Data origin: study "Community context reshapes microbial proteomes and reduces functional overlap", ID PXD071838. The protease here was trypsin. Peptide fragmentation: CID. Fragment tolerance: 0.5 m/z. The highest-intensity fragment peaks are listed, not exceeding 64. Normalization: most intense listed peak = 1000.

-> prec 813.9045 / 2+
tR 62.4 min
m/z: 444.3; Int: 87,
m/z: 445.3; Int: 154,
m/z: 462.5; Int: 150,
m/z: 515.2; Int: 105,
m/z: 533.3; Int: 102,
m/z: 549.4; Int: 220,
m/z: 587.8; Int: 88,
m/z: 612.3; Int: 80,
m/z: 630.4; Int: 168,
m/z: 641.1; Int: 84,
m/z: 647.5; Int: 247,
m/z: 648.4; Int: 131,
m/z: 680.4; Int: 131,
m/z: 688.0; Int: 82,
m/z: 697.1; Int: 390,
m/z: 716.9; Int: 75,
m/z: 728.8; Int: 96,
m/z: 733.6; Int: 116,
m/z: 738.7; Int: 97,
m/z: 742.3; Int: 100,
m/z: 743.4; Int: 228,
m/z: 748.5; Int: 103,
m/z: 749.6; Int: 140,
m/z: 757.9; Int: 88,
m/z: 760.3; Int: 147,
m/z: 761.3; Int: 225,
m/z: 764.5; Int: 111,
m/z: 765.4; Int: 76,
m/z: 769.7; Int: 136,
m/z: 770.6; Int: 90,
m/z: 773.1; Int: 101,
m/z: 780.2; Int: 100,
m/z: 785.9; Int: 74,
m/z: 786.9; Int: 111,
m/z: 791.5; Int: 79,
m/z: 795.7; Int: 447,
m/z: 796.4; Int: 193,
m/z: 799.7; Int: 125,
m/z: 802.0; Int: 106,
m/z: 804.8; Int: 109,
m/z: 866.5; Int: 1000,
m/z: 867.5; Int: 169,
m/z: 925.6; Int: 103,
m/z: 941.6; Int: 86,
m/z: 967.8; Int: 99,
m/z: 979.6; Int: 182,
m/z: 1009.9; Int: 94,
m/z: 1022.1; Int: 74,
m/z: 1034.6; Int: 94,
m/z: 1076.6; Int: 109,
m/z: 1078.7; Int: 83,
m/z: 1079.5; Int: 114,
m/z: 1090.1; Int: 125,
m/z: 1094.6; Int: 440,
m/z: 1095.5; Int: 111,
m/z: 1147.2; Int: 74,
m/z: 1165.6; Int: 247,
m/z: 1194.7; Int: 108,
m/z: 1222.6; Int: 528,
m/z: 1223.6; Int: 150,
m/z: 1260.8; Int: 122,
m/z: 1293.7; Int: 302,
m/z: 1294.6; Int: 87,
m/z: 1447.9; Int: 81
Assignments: 444.3 = b5-H2O+, 445.3 = y4-NH3+ or b5-NH3+, 462.5 = y4+ or b5+, 515.2 = b6-H2O+, 533.3 = b6+, 549.4 = y5+, 630.4 = b7-H2O+, 647.5 = y13++, 648.4 = b7+, 680.4 = y6+, 697.1 = y14++, 743.4 = b8-H2O+, 791.5 = y7-H2O+, 866.5 = y8+, 867.5 = y8+ isotope, 979.6 = y9+, 1094.6 = y10+, 1095.5 = y10+ isotope, 1165.6 = y11+ or b12+, 1222.6 = y12+, 1223.6 = y12+ isotope, 1293.7 = y13+, 1294.6 = y13+ isotope
Rank 1: SFVAGADIGEMSTLTK (99%)
Precursor mass error: -1.6 ppm; Share of listed intensity explained: 54%; Bond coverage: 8 of 15; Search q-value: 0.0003; Residues whose order the peaks leave open: S1-F2, G5-A6, G9-E10, S12-K16